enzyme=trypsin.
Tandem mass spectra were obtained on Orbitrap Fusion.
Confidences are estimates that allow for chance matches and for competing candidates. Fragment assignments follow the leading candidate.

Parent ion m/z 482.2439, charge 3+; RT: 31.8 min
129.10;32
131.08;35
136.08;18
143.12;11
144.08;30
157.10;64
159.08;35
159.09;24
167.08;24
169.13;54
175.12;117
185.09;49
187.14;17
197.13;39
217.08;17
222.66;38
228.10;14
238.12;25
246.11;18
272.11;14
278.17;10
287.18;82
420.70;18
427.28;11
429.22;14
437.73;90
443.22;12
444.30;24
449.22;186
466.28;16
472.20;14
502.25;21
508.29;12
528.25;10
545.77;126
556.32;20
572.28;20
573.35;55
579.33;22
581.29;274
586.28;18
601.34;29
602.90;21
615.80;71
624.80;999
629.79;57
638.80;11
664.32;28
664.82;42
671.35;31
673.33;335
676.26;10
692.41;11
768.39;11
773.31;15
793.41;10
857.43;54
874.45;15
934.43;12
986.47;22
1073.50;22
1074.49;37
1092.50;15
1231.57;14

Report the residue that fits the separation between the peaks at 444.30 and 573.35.
Subtraction gives 129.05, which matches the residue mass of glutamate (E) (129.04).

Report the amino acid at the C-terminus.
R = arginine.

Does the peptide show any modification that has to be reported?
Negative.

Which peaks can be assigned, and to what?
175.12 -> y(1) +R, 444.30 -> y(3) +LR, 222.66 -> y(3)²⁺, 573.35 -> y(4) +E, 287.18 -> y(4)²⁺, 874.45 -> y(6) +WD, 437.73 -> y(6)²⁺, 502.25 -> y(7)²⁺ +E, 545.77 -> y(8)²⁺ +S, 581.29 -> y(9)²⁺ +A, 624.80 -> y(10)²⁺ +S, 673.33 -> y(11)²⁺ +P, 449.22 -> y(11)³⁺, 197.13 -> b(2) +VP, 427.28 -> y(3)-NH3, 556.32 -> y(4)-NH3, 278.17 -> y(4)-H2O²⁺, 671.35 -> y(5)-NH3, 857.43 -> y(6)-NH3, 429.22 -> y(6)-NH3²⁺, 986.47 -> y(7)-NH3, 1073.50 -> y(8)-NH3, 572.28 -> y(9)-H2O²⁺, 1231.57 -> y(10)-NH3, 615.80 -> y(10)-H2O²⁺, 664.32 -> y(11)-H2O²⁺, 664.82 -> y(11)-NH3²⁺, 169.13 -> a(2), 131.08 -> internal-SA-CO, 157.10 -> internal-PS-CO, 159.08 -> internal-SA, 167.08 -> internal-PS-H2O, 185.09 -> internal-PS, 217.08 -> internal-SE, 228.10 -> internal-SAS-H2O, 246.11 -> internal-SAS, 472.20 -> internal-PSASE, 159.09 -> immonium W

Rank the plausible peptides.
VPSASEWDELRR
Confidence in the match: 99%